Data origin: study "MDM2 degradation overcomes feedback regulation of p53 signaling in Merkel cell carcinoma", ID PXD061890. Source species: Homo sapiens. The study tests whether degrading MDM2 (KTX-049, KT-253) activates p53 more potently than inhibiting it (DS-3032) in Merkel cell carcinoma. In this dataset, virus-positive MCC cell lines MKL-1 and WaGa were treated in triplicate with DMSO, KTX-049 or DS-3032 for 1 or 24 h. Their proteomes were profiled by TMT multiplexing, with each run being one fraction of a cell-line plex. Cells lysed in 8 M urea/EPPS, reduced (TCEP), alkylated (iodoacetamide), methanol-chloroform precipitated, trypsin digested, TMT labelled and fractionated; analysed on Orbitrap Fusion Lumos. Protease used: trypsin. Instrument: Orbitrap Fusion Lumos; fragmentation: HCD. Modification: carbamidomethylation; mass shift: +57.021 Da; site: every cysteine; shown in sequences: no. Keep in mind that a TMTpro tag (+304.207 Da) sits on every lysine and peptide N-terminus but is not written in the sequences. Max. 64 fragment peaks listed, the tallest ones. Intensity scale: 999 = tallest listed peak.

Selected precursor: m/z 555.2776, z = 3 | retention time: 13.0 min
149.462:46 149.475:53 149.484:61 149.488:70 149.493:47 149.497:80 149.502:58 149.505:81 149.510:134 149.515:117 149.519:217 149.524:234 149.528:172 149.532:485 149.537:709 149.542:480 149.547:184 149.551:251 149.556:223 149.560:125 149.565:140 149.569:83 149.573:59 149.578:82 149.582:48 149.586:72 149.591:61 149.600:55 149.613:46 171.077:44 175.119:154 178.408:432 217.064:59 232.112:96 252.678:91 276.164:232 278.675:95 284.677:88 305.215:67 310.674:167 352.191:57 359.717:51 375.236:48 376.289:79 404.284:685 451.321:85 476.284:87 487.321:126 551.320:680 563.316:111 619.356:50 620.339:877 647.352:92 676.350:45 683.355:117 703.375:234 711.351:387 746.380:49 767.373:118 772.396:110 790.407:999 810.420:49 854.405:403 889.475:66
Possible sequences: {"VM(+15.99)CVSM(+15.99)GSTTVR": "99%"}
Intensity explained: 48%
Backbone bonds with an ion: 10 of 11
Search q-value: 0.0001
Source protein: Receptor-type tyrosine-protein phosphatase F (PTPRF, P10586)
Residues: 613-624
Order not shown by the fragments: T10-V11
Annotated peaks: 175.119 (y1); 305.215 (tag ion); 310.674 (y6 2+); 375.236 (y3); 376.289 (a1); 404.284 (b1); 476.284 (y4); 487.321 (b2-CH4SO); 551.320 (b2); 563.316 (y5); 620.339 (y6); 647.352 (b3-CH4SO); 683.355 (a3); 703.375 (y7-CH4SO); 711.351 (b3); 767.373 (y7); 790.407 (y8-CH4SO); 810.420 (b4); 854.405 (y8); 889.475 (y9-CH4SO)